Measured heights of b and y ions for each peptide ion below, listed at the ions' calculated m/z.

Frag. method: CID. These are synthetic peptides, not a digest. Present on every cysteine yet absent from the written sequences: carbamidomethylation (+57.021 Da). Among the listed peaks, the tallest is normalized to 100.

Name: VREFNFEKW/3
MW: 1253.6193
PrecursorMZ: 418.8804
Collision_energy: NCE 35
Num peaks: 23
128.5920 8 b2(2+)
205.0972 37 y1
231.6210 3 y3(2+)
256.1768 13 b2
266.6476 3 b4(2+)
305.1552 63 y4(2+)
323.6690 100 b5(2+)
333.1921 49 y2
362.1767 14 y5(2+)
385.2194 11 b3
397.2032 60 b6(2+)
435.7109 4 y6(2+)
461.7245 3 b7(2+)
462.2347 80 y3
500.2322 2 y7(2+)
525.7720 29 b8(2+)
532.2878 23 b4
578.2827 19 y8(2+)
609.3031 86 y4
646.3307 33 b5
723.3461 5 y5
793.3992 2 b6
922.4418 1 b7

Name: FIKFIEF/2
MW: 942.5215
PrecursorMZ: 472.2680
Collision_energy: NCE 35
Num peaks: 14
166.0863 48 y1
261.1598 35 b2
295.1288 9 y2
325.2072 2 b5(2+)
389.2547 9 b3
389.7285 33 b6(2+)
398.7338 6 y6(2+)
408.2129 5 y3
536.3231 4 b4
555.2813 8 y4
649.4072 29 b5
683.3763 92 y5
778.4498 100 b6
796.4603 7 y6

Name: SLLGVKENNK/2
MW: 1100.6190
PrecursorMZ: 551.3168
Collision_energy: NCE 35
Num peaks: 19
201.1234 15 b2
261.1557 2 y2
314.2074 4 b3
366.2060 2 y6(2+)
371.2289 6 b4
375.1987 7 y3
394.7167 14 y7(2+)
451.2587 100 y8(2+)
470.2973 6 b5
504.2412 12 y4
507.8008 7 y9(2+)
598.3923 2 b6
632.3362 32 y5
727.4349 7 b7
731.4046 10 y6
788.4261 53 y7
841.4778 4 b8
901.5101 24 y8
955.5208 6 b9

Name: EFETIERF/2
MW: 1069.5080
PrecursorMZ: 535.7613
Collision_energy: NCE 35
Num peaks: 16
166.0863 16 y1
277.1183 10 b2
282.6606 4 y4(2+)
322.1874 31 y2
397.7058 6 y6(2+)
406.1609 6 b3
451.2299 100 y3
453.2218 27 b7(2+)
471.2400 14 y7(2+)
507.2086 5 b4
564.3140 37 y4
620.2926 4 b5
665.3617 30 y5
749.3352 4 b6
794.4043 15 y6
905.4363 15 b7

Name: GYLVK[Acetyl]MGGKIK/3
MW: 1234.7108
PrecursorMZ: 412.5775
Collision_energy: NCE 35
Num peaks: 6
221.0921 11 b2
317.1913 2 y6(2+)
334.1761 6 b3
402.2440 5 y7(2+)
451.7782 24 y8(2+)
508.3203 100 y9(2+)

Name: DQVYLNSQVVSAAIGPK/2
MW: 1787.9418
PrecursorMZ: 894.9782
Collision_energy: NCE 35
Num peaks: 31
301.1870 16 y3
343.1612 23 b3
371.7265 10 y8(2+)
414.2711 19 y4
421.2607 6 y9(2+)
485.3082 42 y5
506.2245 10 b4
556.3453 19 y6
619.3086 42 b5
642.3695 6 y13(2+)
643.3774 100 y7
723.9012 13 y14(2+)
733.3515 16 b6
742.4457 81 y8
820.3835 39 b7
837.4647 45 y16(2+)
841.5142 90 y9
948.4421 16 b8
969.5728 26 y10
1047.5105 48 b9
1056.6047 42 y11
1146.5790 65 b10
1170.6477 84 y12
1233.6110 13 b11
1283.7318 52 y13
1304.6481 19 b12
1375.6852 23 b13
1446.7952 48 y14
1488.7693 48 b14
1545.7908 6 b15
1642.8435 6 b16

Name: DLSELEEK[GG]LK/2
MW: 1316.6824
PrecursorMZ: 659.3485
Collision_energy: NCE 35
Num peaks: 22
229.1183 12 b2
260.1969 12 y2
316.1503 8 b3
380.7136 2 y5(2+)
437.2556 6 y6(2+)
445.1929 11 b4
501.7769 3 y7(2+)
502.3347 30 y3
529.7537 12 b8(2+)
545.2930 100 y8(2+)
558.2770 23 b5
586.2957 3 b9(2+)
601.8350 19 y9(2+)
631.3774 94 y4
687.3196 12 b6
760.4199 81 y5
816.3622 20 b7
873.5040 65 y6
1002.5466 21 y7
1058.5000 15 b8
1089.5786 38 y8
1171.5841 26 b9

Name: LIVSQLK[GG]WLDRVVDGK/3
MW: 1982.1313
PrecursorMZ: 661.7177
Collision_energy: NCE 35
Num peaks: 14
204.1343 2 y2
227.1754 4 b2
326.2438 1 b3
541.3344 1 b5
544.2984 2 y9(2+)
673.3992 1 y6
721.9094 5 y11(2+)
783.4617 1 b12(2+)
785.9387 2 y12(2+)
829.4547 17 y13(2+)
878.9888 100 y14(2+)
890.5094 5 b14(2+)
901.5101 1 y8
935.5309 2 y15(2+)

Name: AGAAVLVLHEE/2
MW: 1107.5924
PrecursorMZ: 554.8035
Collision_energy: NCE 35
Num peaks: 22
200.1030 7 b3
271.1401 24 b4
277.1030 8 y2
313.6609 2 y5(2+)
370.2085 43 b5
414.1619 52 y3
416.7556 2 b9(2+)
419.7371 17 y7(2+)
455.2556 12 y8(2+)
481.2769 7 b10(2+)
483.2926 51 b6
490.7742 3 y9(2+)
519.2849 17 y10(2+)
527.2460 61 y4
582.3610 40 b7
626.3144 56 y5
695.4450 43 b8
739.3985 100 y6
832.5040 30 b9
838.4669 39 y7
909.5040 4 y8
961.5466 7 b10

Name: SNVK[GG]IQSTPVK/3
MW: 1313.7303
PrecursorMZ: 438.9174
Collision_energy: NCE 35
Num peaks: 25
147.1128 4 y1
202.0822 40 b2
222.6445 1 y4(2+)
246.1812 1 y2
266.1605 2 y5(2+)
272.1479 12 b4(2+)
301.1506 26 b3
328.6899 35 b5(2+)
330.1898 36 y6(2+)
343.2340 21 y3
386.7318 42 y7(2+)
392.7192 56 b6(2+)
444.2816 11 y4
486.7591 6 b8(2+)
507.8008 47 y8(2+)
531.3137 100 y5
535.2855 3 b9(2+)
543.2885 36 b4
557.3350 78 y9(2+)
584.8196 6 b10(2+)
614.3564 4 y10(2+)
656.3726 22 b5
659.3723 46 y6
772.4564 6 y7
784.4312 2 b6